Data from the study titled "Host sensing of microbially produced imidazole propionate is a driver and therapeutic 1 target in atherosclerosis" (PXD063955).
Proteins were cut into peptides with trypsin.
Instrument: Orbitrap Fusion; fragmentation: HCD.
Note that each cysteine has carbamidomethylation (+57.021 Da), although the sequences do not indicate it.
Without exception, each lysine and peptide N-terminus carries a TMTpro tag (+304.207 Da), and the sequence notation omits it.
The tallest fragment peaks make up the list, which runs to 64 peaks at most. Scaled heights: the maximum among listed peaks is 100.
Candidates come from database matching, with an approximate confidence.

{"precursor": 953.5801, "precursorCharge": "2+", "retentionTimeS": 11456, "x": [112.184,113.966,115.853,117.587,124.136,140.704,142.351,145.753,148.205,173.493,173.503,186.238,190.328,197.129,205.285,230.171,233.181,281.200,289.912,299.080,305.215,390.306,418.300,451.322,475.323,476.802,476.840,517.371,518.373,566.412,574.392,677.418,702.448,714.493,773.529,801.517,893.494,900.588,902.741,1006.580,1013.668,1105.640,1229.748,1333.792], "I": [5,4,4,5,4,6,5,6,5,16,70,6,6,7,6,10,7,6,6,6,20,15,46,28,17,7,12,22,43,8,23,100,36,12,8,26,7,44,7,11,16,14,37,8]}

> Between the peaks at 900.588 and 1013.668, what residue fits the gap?
For a gap of 113.080, the match is leucine or isoleucine (L/I), with residue mass 113.084.

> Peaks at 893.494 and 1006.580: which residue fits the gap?
They sit 113.086 apart, and that matches leucine or isoleucine (L/I) (residue mass 113.084).

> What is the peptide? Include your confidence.
LGVQVVITDPEK, probability 99%

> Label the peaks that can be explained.
  305.215 whole tag
  390.306 a1
  418.300 b1
  451.322 y1
  475.323 b2
  574.392 b3
  677.418 y3
  702.448 b4
  773.529 a5
  801.517 b5
  893.494 y5
  900.588 b6
  1006.580 y6
  1013.668 b7
  1105.640 y7
  1229.748 b9

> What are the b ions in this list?
b1, b2, b3, b4, b5, b6, b7 and b9.

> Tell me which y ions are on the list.
y1, y3, y5, y6 and y7.

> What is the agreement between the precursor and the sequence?
Calculation gives m/z 953.5789, hence an error of +1.3 ppm.

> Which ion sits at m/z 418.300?
The peak at m/z 418.300 is b1: the first residue (L), charge 1+.